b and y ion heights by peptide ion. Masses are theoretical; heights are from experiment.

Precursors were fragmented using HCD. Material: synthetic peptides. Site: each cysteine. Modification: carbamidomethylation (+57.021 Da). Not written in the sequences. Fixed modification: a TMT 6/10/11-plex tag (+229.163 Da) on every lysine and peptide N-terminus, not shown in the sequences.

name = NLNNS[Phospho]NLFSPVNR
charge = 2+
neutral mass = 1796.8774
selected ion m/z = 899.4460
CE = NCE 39
175.119, 580 y1
289.162, 140 y2
344.213, 1000 b1
388.230, 30 y3
457.297, 450 b2
485.283, 640 y4
571.340, 410 b3
572.315, 470 y5
685.383, 280 b4
719.383, 240 y6
832.468, 150 y7
946.510, 240 y8
1079.508, 20 b7
1226.577, 60 b8
END

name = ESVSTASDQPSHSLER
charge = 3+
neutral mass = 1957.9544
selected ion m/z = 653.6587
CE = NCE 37
175.119, 250 y1
304.162, 50 y2
321.172, 160 y5++
359.213, 80 b1
364.688, 70 y6++
413.214, 250 y7++
417.246, 70 y3
446.245, 180 b2
504.278, 290 y4
534.757, 10 y9++
545.313, 260 b3
578.273, 20 y10++
613.792, 10 y11++
632.345, 300 b4
641.337, 160 y5
664.315, 10 y12++
728.369, 260 y6
733.393, 340 b5
771.865, 10 b13++
804.430, 250 b6
825.421, 1000 y7
891.462, 110 b7
892.929, 50 b15++
953.480, 120 y8
1006.489, 470 b8
1068.507, 80 y9
1134.548, 130 b9
1155.539, 80 y10
1226.576, 30 y11
1318.632, 10 b11
END

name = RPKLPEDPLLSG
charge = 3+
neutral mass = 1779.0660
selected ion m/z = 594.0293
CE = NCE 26
163.071, 210 y2
276.155, 70 y3
477.337, 20 b4++
486.292, 220 y5
590.384, 50 b6++
647.898, 1000 b7++
696.424, 70 b8++
752.966, 790 b9++
809.508, 470 b10++
END

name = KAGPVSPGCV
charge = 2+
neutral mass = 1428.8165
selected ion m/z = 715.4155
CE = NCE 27
278.117, 190 y2
335.138, 40 y3
432.191, 1000 y4
456.308, 300 b5++
499.824, 760 b6++
519.223, 370 y5
548.350, 40 b7++
576.861, 140 b8++
587.428, 130 b1
656.876, 740 b9++
658.465, 90 b2
772.366, 50 y8
843.403, 30 y9
911.608, 340 b5
998.640, 680 b6
1152.714, 70 b8
END

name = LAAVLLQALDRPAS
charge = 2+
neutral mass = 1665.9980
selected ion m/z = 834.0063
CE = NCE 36
274.140, 310 y3
343.254, 840 b1
414.291, 630 b2
430.241, 1000 y4
485.328, 710 b3
545.268, 70 y5
584.397, 680 b4
658.352, 60 y6
729.389, 130 y7
745.966, 30 b12++
781.485, 140 b13++
810.565, 270 b6
857.448, 120 y8
938.624, 140 b7
970.532, 180 y9
1009.661, 100 b8
1083.616, 230 y10
1122.745, 30 b9
1182.684, 120 y11
1237.772, 100 b10
1253.721, 160 y12
1324.758, 250 y13
END

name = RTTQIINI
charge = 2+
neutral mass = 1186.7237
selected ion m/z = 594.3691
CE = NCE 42
132.102, 60 y1
246.145, 180 y2
358.716, 1000 b4++
386.271, 60 b1
415.258, 580 b5++
471.800, 230 b6++
487.319, 10 b2
528.822, 160 b7++
588.367, 60 b3
716.425, 310 b4
829.509, 180 b5
942.593, 30 b6
1056.636, 20 b7
END

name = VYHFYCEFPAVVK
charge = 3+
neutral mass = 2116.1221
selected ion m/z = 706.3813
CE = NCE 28
315.184, 70 b3++
371.755, 400 y5++
376.276, 190 y1
388.718, 90 b4++
445.289, 80 y6++
470.250, 120 b5++
475.344, 300 y2
492.302, 20 b2
550.265, 150 b6++
574.413, 210 y3
614.787, 860 b7++
629.361, 120 b3
645.450, 170 y4
688.321, 680 b8++
736.847, 90 b9++
742.502, 1000 y5
772.366, 160 b10++
776.429, 90 b4
821.900, 60 b11++
889.571, 110 y6
939.493, 80 b5
1018.613, 50 y7
1178.644, 40 y8
1228.566, 70 b7
1375.634, 140 b8
END

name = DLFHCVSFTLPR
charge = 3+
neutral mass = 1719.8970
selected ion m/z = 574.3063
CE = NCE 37
175.119, 60 y1
272.172, 110 y2
345.197, 130 b1
371.708, 340 b4++
385.256, 40 y3
451.723, 280 b5++
458.281, 340 b2
486.303, 150 y4
501.257, 40 b6++
544.773, 40 b7++
558.785, 40 y9++
605.350, 1000 b3
633.372, 180 y5
720.404, 730 y6
742.409, 250 b4
819.472, 380 y7
902.439, 10 b5
979.503, 350 y8
1116.562, 30 y9
END

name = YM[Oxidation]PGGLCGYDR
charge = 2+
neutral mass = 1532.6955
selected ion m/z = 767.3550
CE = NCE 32
175.119, 610 y1
393.234, 470 b1
453.209, 20 y3
497.724, 40 y9++
510.231, 70 y4
540.269, 300 b2
670.261, 70 y5
694.343, 30 b4
751.365, 110 b5
783.345, 30 y6
840.367, 70 y7
864.449, 130 b6
897.388, 100 y8
994.441, 1000 y9
1024.479, 90 b7
1081.501, 80 b8
1141.476, 150 y10
1244.564, 40 b9
1359.591, 230 b10
END

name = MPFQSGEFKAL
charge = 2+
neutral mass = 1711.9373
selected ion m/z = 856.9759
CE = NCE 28
361.211, 1000 b1
458.263, 10 b2
554.814, 10 y8++
560.397, 50 y3
605.332, 50 b3
628.348, 10 y9++
676.874, 290 y10++
707.465, 90 y4
733.390, 80 b4
755.910, 250 b9++
791.429, 270 b10++
820.422, 40 b5
836.508, 20 y5
877.444, 10 b6
893.529, 70 y6
980.561, 100 y7
1006.487, 50 b7
1108.620, 30 y8
1153.555, 10 b8
1255.688, 10 y9
1352.741, 440 y10
END